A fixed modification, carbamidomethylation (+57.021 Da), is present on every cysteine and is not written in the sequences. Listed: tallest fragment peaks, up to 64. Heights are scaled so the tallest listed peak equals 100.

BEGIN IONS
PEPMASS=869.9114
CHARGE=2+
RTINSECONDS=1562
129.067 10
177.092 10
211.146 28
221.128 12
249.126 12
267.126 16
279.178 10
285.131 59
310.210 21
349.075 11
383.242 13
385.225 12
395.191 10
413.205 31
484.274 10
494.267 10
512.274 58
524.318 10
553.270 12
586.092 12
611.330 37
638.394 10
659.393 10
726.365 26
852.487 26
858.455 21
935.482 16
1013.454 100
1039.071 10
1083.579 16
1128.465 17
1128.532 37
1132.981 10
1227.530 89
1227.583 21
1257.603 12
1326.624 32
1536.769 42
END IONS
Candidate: SDPLVVDPYAEAFCR 90%
Chemical formula: C77H115N19O25S | Calculated mass: 1737.8032 Da | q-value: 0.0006
Explained peaks: PL internal at 211.146, b(4)-H2O at 395.191, b(4) at 413.205, a(5) at 484.274, b(5)-H2O at 494.267, b(5) at 512.274, b(6) at 611.330, b(7) at 726.365, y(8) at 1013.454, y(9) at 1128.465, y(10) at 1227.530, b(12) at 1257.603, y(11) at 1326.624, y(13) at 1536.769

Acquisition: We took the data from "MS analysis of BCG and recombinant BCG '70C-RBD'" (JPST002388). Protease for the digest: trypsin. Instrument: TripleTOF 5600.